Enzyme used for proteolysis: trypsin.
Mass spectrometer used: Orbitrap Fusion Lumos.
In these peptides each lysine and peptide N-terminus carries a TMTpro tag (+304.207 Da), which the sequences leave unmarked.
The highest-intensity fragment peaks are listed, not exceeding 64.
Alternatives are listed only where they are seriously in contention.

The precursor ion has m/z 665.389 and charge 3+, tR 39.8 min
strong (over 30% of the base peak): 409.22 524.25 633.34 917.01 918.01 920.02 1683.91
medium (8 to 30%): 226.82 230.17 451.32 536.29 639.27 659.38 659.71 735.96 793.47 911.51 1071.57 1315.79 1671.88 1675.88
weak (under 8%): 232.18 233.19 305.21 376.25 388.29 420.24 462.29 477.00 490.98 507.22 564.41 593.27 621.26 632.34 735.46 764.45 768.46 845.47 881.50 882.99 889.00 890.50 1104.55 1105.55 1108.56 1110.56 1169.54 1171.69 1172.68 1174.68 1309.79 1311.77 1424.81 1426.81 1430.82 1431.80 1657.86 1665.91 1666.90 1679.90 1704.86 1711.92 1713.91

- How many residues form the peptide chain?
  It has 9 residues.

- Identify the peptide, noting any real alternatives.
  AKDKN[+0.9840]DSFR [0.98]

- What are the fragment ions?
  305.21 [cleaved tag], 376.25 [b1], 409.22 [y3], 462.29 [b3++], 507.22 [y4-NH3], 524.25 [y4], 536.29 [y6++], 621.26 [y5-H2O], 639.27 [y5], 659.38 [precursor-H2O+++], 659.71 [precursor-NH3+++], 735.96 [b5++], 793.47 [b6++], 1071.57 [y6]

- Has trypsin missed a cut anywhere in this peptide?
  The sequence shows 2: after K2 and K4.

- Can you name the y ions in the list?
  y3, y4, y5 and y6.

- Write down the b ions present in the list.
  b1, b3, b5 and b6.